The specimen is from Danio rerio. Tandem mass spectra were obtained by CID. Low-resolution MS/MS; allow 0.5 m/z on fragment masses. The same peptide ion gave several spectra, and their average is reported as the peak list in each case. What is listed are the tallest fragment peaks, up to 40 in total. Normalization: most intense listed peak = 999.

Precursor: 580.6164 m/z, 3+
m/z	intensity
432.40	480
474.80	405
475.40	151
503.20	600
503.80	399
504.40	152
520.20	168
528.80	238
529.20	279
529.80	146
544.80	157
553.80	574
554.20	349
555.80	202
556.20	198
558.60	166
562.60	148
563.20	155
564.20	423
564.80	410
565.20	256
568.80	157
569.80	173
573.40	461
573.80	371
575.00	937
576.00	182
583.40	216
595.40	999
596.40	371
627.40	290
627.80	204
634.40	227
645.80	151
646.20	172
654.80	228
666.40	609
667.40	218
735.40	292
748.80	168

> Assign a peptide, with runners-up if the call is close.
  DKDQFTGPGQAYSIGR: 99%

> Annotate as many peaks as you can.
432.40	y4
595.40	y5 +Y
666.40	y6 +A
474.80	y9^2+ +PGQ
503.20	y10^2+ +G
553.80	y11^2+ +T
627.40	y12^2+ +F
634.40	b5
735.40	b6 +T
573.40	b11^2+
654.80	b12^2+ +Y
575.00	p-H2O^3+
596.40	y5 isotope
667.40	y6 isotope